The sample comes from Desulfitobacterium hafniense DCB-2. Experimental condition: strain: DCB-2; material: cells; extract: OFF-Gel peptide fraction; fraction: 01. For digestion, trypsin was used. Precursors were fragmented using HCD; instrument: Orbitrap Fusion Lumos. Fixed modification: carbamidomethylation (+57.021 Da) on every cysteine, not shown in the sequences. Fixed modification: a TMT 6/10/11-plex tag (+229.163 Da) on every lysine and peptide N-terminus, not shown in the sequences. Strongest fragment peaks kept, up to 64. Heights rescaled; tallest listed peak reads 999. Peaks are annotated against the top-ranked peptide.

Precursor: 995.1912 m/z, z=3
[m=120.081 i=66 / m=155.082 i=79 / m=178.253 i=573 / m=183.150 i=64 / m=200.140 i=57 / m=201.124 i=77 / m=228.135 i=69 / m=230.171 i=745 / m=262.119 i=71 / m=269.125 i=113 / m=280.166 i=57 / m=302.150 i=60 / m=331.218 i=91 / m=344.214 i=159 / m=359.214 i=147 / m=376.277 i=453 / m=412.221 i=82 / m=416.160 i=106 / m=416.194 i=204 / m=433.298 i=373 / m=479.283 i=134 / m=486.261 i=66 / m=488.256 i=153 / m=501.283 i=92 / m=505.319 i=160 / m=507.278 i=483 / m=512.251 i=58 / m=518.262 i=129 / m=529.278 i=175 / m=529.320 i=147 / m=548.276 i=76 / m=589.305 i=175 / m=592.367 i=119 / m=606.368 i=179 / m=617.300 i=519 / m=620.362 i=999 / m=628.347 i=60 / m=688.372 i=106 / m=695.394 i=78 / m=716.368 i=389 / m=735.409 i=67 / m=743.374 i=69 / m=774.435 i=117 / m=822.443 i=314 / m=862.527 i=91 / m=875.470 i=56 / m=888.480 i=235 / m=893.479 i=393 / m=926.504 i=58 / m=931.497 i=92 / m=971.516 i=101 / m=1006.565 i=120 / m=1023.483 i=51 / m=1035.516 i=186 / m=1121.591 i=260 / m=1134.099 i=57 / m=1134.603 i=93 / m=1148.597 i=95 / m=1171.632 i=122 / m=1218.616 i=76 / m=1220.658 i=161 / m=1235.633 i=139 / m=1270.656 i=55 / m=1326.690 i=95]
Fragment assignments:
376.277	y1 +K
505.319	y2 +E
606.368	y3 +T
735.409	y4 +E
822.443	y5 +S
893.479	y6 +A
1006.565	y7 +I
1121.591	y8 +D
1220.658	y9 +V
344.214	b1 +N
507.278	b2 +Y
620.362	b3 +L
774.435	b5 +PG
888.480	b6 +N
1035.516	b7 +M(ox)
1148.597	b8 +I
1235.633	b9 +S
875.470	y6-H2O
971.516	b7-CH4SO
1171.632	b9-CH4SO
1218.616	b9-NH3
479.283	a2
592.367	a3
155.082	internal PG
200.140	internal NL-CO
201.124	internal IS
228.135	internal NL
262.119	internal FN
269.125	internal PGN
302.150	internal PGF
416.160	internal PGNM(ox)
416.194	internal PGFN
529.278	internal PGFNL
628.347	internal PGFNLV
120.081	immonium F
230.171	whole tag
Best candidate: NYLPGNM(ox)ISPGFNLVDIASETEK [99%]
Mods: oxidation on M7
Elemental formula: C127[13C]8H213N29[15N]2O42S
Precursor error: +3.5 ppm
Backbone bonds with an ion: 17 of 22
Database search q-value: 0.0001
Measured neutral mass: 2982.552 Da